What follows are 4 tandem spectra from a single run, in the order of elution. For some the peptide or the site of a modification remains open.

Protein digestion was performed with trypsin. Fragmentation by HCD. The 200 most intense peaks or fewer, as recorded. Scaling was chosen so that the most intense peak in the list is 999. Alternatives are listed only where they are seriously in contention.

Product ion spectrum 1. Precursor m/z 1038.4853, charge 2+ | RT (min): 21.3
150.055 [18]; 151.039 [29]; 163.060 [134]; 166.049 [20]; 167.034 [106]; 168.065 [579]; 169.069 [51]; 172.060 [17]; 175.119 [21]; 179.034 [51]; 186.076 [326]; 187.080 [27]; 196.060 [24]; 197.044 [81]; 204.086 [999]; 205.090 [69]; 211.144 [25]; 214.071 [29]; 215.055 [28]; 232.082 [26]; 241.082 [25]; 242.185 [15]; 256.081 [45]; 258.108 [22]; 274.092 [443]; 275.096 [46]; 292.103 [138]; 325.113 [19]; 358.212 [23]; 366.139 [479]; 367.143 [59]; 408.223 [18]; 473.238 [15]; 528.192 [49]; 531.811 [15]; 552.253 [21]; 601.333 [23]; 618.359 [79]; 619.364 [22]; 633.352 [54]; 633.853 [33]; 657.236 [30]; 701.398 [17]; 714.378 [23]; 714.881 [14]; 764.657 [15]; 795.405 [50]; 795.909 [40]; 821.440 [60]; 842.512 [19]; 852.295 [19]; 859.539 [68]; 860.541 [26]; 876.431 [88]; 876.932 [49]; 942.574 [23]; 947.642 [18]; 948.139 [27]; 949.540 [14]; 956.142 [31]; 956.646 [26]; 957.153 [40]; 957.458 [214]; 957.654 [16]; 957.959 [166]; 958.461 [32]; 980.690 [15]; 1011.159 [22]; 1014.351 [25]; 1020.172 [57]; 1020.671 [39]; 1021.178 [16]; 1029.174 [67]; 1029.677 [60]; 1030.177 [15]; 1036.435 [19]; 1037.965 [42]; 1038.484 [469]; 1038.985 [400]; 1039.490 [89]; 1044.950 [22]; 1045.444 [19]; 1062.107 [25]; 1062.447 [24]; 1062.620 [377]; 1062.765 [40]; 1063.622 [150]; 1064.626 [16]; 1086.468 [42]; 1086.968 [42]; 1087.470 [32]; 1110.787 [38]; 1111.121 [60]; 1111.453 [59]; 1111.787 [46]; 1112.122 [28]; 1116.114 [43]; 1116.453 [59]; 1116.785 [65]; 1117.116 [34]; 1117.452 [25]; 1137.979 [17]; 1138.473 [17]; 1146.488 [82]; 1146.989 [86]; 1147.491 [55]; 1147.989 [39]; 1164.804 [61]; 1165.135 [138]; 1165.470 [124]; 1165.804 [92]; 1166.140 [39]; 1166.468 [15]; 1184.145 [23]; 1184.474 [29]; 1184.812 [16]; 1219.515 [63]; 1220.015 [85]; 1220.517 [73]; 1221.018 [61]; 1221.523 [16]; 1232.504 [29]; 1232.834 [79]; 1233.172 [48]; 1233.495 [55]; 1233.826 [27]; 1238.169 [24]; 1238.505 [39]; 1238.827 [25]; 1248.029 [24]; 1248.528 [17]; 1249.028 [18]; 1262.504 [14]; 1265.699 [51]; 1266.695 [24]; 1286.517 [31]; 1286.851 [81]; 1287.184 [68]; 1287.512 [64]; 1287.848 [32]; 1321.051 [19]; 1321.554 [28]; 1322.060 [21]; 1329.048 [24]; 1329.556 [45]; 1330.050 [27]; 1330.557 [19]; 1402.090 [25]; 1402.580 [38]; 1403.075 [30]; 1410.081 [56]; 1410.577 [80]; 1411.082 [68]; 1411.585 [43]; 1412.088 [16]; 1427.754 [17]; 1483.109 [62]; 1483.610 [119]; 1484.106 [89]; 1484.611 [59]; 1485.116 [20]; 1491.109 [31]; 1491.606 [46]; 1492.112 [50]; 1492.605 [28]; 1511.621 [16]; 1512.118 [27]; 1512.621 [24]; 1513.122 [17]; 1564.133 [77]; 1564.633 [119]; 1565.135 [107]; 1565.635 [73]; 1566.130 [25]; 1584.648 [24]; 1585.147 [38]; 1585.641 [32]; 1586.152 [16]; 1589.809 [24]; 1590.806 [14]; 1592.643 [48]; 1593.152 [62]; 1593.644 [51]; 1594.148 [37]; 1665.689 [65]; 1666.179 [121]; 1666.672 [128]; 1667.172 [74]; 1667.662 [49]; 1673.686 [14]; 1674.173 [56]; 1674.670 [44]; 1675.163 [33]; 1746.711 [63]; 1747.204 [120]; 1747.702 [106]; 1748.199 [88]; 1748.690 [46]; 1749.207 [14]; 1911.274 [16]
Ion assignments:
168.065	oxonium HexNAc-2H2O
169.069	oxonium HexNAc-2H2O isotope
186.076	oxonium HexNAc-H2O
187.080	oxonium HexNAc-H2O isotope
204.086	oxonium HexNAc
205.090	oxonium HexNAc isotope
211.144	int. PL
358.212	int. PLF
366.139	oxonium HexHexNAc
367.143	oxonium HexHexNAc isotope
408.223	y3
528.192	oxonium Hex2HexNAc
601.333	y5-NH3
618.359	y5
619.364	y5 isotope
633.352	Y2++
633.853	Y2++ isotope
714.378	Y3++
714.881	Y3++ isotope
795.405	Y4++
795.909	Y4++ isotope
859.539	Y0
860.541	Y0 isotope
876.431	Y5++
876.932	Y5++ isotope
1038.484	parent++
1038.985	parent++ isotope
1039.490	parent++ 2nd isotope
1062.620	Y1
1063.622	Y1 isotope
1064.626	Y1 2nd isotope
1265.699	Y2
1266.695	Y2 isotope
1427.754	Y3
1589.809	Y4
1590.806	Y4 isotope
Top candidate: LKPLFNK, glycosylated (about 1216 Da of glycan, composition uncertain) - 90%

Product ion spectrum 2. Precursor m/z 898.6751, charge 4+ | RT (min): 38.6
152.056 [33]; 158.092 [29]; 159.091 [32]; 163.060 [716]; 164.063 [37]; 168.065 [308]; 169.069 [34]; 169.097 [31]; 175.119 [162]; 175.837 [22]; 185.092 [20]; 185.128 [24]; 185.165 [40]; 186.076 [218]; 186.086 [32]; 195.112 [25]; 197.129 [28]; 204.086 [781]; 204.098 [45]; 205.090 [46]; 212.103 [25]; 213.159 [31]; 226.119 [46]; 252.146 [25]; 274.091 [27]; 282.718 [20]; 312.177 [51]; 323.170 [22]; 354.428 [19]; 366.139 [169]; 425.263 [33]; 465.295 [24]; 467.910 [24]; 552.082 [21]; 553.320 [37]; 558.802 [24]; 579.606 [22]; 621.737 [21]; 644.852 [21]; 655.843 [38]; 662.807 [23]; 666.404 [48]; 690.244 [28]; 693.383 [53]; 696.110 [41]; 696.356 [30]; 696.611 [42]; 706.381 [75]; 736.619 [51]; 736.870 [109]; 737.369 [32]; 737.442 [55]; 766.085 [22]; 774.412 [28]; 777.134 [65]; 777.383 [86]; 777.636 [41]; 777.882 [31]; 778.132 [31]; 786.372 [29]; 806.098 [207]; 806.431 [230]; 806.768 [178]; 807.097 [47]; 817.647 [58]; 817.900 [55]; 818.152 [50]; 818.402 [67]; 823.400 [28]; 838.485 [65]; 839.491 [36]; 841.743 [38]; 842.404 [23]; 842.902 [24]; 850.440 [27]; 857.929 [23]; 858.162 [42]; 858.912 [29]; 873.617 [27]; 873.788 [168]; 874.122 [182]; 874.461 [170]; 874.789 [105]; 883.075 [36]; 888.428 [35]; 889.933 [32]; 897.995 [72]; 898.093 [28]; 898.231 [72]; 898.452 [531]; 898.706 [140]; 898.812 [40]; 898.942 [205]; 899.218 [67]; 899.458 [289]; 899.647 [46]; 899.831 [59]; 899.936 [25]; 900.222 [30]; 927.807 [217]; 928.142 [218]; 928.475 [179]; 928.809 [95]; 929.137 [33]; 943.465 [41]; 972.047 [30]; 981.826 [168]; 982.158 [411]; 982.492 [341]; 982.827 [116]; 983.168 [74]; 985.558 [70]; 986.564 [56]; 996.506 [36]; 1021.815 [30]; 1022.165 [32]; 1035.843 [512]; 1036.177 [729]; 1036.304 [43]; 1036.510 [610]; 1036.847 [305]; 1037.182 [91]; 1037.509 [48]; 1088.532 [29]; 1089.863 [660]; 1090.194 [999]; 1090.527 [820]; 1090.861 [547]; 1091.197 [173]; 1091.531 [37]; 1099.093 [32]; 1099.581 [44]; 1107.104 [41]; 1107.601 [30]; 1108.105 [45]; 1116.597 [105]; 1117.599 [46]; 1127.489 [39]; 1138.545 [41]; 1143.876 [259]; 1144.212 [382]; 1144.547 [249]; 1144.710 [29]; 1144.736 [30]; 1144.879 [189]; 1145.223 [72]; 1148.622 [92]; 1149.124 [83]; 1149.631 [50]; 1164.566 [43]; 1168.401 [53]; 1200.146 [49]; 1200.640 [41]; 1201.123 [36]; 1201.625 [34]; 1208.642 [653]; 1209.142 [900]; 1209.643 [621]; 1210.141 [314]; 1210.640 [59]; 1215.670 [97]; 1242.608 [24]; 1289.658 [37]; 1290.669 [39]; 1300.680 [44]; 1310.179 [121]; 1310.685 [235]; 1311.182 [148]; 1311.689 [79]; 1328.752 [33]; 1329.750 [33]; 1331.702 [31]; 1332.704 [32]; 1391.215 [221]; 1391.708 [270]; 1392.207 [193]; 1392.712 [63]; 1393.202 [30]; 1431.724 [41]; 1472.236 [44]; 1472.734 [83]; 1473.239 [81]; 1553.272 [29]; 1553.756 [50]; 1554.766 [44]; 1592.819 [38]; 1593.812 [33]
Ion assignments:
158.092	y1-NH3
168.065	oxonium HexNAc-2H2O
169.069	oxonium HexNAc-2H2O isotope
169.097	b2
175.119	y1
185.128	int. AL
185.165	int. VI-CO
186.076	oxonium HexNAc-H2O
195.112	int. PP
204.086	oxonium HexNAc
205.090	oxonium HexNAc isotope
213.159	int. VI
312.177	y2
366.139	oxonium HexHexNAc
425.263	y3
553.320	y4
558.802	y9++
666.404	y5
696.110	Y3++++
696.356	Y3++++ isotope
696.611	Y3++++ 2nd isotope
736.619	Y4++++
736.870	Y4++++ isotope
737.442	y6
774.412	b14++
777.134	Y5++++
777.383	Y5++++ isotope
777.636	Y5++++ 2nd isotope
777.882	Y5++++ 3rd isotope
806.098	Y1+++
806.431	Y1+++ isotope
806.768	Y1+++ 2nd isotope
807.097	Y1+++ 3rd isotope
838.485	y7
839.491	y7 isotope
873.788	Y2+++
874.122	Y2+++ isotope
874.461	Y2+++ 2nd isotope
874.789	Y2+++ 3rd isotope
927.807	Y3+++
928.142	Y3+++ isotope
928.475	Y3+++ 2nd isotope
928.809	Y3+++ 3rd isotope
981.826	Y4+++
982.158	Y4+++ isotope
982.492	Y4+++ 2nd isotope
982.827	Y4+++ 3rd isotope
985.558	y8
986.564	y8 isotope
1035.843	Y5+++
1036.177	Y5+++ isotope
1036.510	Y5+++ 2nd isotope
1036.847	Y5+++ 3rd isotope
1107.104	Y0++
1107.601	Y0++ isotope
1108.105	Y0++ 2nd isotope
1116.597	y9
1117.599	y9 isotope
1208.642	Y1++
1209.142	Y1++ isotope
1209.643	Y1++ 2nd isotope
1210.141	Y1++ 3rd isotope
1215.670	y10
1310.179	Y2++
1310.685	Y2++ isotope
1311.182	Y2++ 2nd isotope
1311.689	Y2++ 3rd isotope
1328.752	y11
1329.750	y11 isotope
1391.215	Y3++
1391.708	Y3++ isotope
1392.207	Y3++ 2nd isotope
1392.712	Y3++ 3rd isotope
1472.236	Y4++
1472.734	Y4++ isotope
1473.239	Y4++ 2nd isotope
1553.272	Y5++
Top candidate: APPRN(HexNAc2Hex6)YSVIVMFTALQLHR - 90%
Modified residues: an N-glycan of composition HexNAc2Hex6 on N5
Molecular formula: C153H247N31O65S
Matched intensity: 56%
Backbone bonds with an ion: 12 of 18

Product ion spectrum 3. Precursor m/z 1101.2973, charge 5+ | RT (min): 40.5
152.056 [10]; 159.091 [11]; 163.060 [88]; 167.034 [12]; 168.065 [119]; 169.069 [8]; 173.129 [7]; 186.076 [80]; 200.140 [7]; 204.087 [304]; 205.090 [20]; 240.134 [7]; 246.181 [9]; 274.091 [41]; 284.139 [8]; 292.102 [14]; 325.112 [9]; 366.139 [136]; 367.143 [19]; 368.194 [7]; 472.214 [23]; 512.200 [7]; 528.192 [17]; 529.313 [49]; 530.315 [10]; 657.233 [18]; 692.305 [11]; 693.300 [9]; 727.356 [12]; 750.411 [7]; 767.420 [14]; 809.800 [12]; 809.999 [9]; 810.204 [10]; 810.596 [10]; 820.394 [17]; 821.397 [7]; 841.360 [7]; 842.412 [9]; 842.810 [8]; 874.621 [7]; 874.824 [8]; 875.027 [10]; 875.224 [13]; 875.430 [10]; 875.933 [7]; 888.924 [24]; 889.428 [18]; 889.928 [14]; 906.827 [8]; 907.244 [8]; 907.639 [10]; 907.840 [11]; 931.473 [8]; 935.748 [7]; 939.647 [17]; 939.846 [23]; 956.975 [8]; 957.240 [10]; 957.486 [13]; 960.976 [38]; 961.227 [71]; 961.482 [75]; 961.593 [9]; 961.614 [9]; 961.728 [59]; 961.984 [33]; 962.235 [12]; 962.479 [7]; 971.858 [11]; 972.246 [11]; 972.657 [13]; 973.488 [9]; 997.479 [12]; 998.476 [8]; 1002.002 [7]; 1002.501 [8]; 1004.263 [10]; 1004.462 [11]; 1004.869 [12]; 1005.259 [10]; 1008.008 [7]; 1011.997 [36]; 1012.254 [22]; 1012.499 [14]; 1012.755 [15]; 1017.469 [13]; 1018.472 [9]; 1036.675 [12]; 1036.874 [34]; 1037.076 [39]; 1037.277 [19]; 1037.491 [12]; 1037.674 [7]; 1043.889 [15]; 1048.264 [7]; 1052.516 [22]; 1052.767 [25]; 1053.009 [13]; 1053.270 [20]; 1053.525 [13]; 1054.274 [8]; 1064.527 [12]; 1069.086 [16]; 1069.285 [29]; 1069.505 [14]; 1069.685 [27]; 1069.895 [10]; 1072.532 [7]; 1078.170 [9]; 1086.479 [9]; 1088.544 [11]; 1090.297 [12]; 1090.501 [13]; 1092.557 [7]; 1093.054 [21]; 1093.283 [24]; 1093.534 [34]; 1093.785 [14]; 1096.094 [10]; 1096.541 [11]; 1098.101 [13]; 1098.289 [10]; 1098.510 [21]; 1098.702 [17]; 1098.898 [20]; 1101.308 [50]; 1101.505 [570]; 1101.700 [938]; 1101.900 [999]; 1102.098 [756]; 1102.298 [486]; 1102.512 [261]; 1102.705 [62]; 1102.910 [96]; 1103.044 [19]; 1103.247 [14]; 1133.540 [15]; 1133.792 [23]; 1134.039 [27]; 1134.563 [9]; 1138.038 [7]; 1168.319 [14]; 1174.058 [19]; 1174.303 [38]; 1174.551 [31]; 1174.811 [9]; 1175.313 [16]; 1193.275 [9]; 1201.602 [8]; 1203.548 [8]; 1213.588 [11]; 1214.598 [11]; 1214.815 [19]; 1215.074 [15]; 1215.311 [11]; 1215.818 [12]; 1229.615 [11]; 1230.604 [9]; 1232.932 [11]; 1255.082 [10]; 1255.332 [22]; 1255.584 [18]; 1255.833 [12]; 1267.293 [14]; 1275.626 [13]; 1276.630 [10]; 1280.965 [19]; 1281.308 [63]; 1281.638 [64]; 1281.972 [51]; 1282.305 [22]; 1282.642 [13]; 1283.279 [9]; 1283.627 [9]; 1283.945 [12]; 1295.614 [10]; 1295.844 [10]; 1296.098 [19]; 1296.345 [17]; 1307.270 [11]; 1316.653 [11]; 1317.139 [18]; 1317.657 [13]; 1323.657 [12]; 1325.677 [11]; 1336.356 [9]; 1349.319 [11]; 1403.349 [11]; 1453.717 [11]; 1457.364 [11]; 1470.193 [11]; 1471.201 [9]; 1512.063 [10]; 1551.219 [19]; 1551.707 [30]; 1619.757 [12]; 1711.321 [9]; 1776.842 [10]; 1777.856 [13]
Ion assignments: -
Top candidate: no confident match

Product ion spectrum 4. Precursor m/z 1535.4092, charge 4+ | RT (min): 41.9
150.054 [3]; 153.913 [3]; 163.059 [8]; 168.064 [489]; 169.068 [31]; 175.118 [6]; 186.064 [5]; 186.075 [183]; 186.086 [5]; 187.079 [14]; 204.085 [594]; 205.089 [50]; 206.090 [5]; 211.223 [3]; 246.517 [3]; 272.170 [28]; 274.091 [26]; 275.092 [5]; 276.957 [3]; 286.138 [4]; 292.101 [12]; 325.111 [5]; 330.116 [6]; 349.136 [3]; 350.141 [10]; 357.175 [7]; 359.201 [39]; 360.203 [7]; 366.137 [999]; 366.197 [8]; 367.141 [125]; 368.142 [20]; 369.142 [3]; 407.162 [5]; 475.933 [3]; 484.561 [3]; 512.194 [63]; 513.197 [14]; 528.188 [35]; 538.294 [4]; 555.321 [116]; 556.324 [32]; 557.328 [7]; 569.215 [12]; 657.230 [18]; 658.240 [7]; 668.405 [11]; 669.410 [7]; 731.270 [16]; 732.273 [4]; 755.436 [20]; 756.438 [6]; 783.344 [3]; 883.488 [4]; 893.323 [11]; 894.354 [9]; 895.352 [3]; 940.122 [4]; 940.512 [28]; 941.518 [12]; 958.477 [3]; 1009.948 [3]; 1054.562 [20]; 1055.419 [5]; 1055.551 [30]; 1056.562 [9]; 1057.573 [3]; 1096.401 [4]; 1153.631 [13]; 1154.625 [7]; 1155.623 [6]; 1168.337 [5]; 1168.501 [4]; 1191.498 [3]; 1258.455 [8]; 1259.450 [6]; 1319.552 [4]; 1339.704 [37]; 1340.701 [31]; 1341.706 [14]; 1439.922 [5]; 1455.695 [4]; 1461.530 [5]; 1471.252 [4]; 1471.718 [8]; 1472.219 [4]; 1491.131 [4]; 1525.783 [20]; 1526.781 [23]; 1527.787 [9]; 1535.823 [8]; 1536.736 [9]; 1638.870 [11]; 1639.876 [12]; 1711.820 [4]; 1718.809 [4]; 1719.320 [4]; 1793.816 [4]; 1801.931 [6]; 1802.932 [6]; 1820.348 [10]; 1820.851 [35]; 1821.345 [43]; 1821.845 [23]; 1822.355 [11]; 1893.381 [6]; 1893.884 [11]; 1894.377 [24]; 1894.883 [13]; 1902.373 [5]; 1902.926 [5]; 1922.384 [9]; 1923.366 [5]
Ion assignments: -
Top candidate: none found